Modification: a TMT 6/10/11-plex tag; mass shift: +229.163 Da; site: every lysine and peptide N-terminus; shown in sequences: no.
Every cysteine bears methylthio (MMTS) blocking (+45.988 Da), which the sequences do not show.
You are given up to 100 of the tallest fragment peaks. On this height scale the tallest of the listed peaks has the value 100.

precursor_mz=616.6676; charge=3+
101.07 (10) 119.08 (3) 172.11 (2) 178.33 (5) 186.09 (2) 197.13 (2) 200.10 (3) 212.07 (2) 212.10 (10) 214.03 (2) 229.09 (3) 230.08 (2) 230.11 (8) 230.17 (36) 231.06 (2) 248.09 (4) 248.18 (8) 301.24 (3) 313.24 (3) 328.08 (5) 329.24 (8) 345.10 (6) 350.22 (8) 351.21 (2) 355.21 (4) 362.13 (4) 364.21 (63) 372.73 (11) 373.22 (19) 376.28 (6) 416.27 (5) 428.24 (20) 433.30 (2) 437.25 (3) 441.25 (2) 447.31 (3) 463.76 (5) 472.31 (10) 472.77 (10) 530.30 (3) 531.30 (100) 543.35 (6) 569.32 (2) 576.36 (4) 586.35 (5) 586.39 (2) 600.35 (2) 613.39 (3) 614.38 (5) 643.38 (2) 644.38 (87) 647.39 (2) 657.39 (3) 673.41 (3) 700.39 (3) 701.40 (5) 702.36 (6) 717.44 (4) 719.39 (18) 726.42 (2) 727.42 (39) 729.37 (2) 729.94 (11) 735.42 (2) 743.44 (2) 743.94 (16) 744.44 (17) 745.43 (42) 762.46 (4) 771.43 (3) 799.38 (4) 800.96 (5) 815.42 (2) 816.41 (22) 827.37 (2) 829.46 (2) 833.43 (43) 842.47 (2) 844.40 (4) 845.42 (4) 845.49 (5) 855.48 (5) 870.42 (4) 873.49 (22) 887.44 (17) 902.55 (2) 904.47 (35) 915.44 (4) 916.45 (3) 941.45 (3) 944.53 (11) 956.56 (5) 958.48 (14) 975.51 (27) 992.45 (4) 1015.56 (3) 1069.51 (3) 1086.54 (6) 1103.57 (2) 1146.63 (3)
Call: VSDLTQAANKNND - 0.99
Mods: only the fixed ones | Mass error: +1.0 ppm | Share of listed intensity explained: 70% | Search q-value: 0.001 | Species: Mus musculus | Neutral mass: 1846.981 Da | Order not fixed by the main ion series: N12-D13
Fragment annotation:
* 248.09 = y2
* 362.13 = y3
* 719.39 = y4
* 833.43 = y5
* 904.47 = y6
* 975.51 = y7
* 1103.57 = y8
* 329.24 = b1
* 416.27 = b2
* 531.30 = b3
* 644.38 = b4
* 745.43 = b5
* 873.49 = b6
* 944.53 = b7
* 1015.56 = b8
* 743.94 = b10++
* 800.96 = b11++
* 230.08 = y2-H2O
* 231.06 = y2-NH3
* 345.10 = y3-NH3
* 702.36 = y4-NH3
* 815.42 = y5-H2O
* 816.41 = y5-NH3
* 887.44 = y6-NH3
* 958.48 = y7-NH3
* 1086.54 = y8-NH3
* 727.42 = b5-H2O
* 855.48 = b6-H2O
* 735.42 = b10-NH3++
* 301.24 = a1
* 717.44 = a5
* 845.49 = a6
* 172.11 = internal QA-CO
* 186.09 = internal AN
* 200.10 = internal QA
* 212.10 = internal TQ-H2O
* 229.09 = internal NN
* 230.11 = internal TQ
* 472.31 = internal NK
* 543.35 = internal ANK
* 586.35 = internal NKN
* 614.38 = internal AANK
* 657.39 = internal ANKN
* 700.39 = internal NKNN
* 101.07 = Q immonium
* 230.17 = tag ion
* 744.44 = b10++ M+1

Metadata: Material from Mus musculus was analysed. Recorded for this sample: strain: C57BL/6J; material: quadriceps muscle; extract: TiO2 phosphopeptide enrichment (acetyl-lysine flow-through); sex: male; mixed groups: young, aged, aged + Corylin, pooled reference. Protein digestion was performed with trypsin. Spectra from Orbitrap Fusion Lumos.